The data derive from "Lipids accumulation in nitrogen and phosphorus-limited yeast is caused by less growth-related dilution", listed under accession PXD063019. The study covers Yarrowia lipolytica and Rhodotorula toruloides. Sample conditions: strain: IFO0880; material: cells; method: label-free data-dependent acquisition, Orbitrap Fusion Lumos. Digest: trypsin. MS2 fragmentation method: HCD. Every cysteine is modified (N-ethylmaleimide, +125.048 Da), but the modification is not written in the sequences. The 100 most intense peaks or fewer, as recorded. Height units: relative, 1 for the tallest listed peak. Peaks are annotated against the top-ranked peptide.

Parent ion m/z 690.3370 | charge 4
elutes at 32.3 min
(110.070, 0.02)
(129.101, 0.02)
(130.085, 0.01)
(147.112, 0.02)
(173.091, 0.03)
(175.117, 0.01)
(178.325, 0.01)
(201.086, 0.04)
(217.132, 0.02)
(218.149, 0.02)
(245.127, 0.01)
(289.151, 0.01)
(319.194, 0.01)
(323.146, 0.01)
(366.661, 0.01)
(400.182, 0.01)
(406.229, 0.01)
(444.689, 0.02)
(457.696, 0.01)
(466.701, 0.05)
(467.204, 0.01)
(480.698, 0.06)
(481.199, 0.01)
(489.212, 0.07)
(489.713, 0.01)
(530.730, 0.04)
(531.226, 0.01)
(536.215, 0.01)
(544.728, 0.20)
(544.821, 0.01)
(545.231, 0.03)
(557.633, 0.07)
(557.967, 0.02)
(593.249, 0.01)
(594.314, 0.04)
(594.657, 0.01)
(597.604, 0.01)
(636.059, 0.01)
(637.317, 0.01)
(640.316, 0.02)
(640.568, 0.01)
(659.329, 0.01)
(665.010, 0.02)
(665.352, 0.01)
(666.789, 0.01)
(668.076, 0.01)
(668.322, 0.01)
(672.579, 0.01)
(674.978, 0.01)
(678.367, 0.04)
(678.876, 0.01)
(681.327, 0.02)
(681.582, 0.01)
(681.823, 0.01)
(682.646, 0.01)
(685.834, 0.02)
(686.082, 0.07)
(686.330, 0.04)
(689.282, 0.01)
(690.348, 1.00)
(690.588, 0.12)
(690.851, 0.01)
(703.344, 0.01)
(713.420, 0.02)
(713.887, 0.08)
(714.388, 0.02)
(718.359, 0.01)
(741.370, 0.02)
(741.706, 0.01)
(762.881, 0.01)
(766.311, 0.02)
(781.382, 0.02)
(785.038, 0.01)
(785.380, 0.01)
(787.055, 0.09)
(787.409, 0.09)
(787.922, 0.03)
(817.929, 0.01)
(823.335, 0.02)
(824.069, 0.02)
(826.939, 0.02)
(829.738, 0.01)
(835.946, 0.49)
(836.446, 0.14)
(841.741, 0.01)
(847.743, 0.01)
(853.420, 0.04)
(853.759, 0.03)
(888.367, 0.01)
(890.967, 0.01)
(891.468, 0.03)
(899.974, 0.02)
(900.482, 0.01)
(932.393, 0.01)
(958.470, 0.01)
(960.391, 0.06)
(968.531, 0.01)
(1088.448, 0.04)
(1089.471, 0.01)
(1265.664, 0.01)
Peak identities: 110.07 (imm(H)); 129.10 (y1-H2O); 130.09 (y1-NH3); 147.11 (y1); 173.09 (a2); 201.09 (b2); 217.13 (internal PF-CO); 218.15 (y2); 245.13 (internal PF); 319.19 (y3); 323.15 (internal GHQ); 400.18 (b4); 406.23 (y4); 480.70 (b9++); 481.20 (b9++ M+1); 536.22 (b10-NH3++); 544.73 (b10++); 545.23 (b10++ M+1); 557.63 (y17+++); 557.97 (y17+++ M+1); 593.25 (b11++); 597.60 (b17+++); 640.32 (y25++++); 640.57 (y25++++ M+1); 665.01 (y20+++); 666.79 (b12++); 672.58 (y26++++); 678.37 (y14++); 682.65 (b20+++); 685.83 (precursor-H2O++++); 686.08 (precursor-NH3++++); 686.33 (precursor-NH3++++ M+1); 703.34 (y21+++); 713.42 (y7); 713.89 (y15++); 714.39 (y15++ M+1); 741.37 (y22+++); 741.71 (y22+++ M+1); 766.31 (b7); 785.04 (b23+++); 787.06 (y23+++); 787.41 (y16++); 823.34 (b8); 826.94 (y17-H2O++); 829.74 (y24+++); 835.95 (y17++); 836.45 (y17++ M+1); 847.74 (b25+++); 853.42 (y25+++); 853.76 (y25+++ M+1); 890.97 (y18-H2O++); 891.47 (y18-NH3++); 899.97 (y18++); 900.48 (y18++ M+1); 932.39 (a9); 960.39 (b9); 968.53 (y10); 1088.45 (b10)
Assignment: AEAQHNDGHQPFAGSSRPASPPLSTAK
How sure: 99%
Mods: none
Chemical formula: C117H180N38O40
Monoisotopic mass: 2757.3219 Da
Precursor error: -1.1 ppm
Backbone bonds with an ion: 19 of 26
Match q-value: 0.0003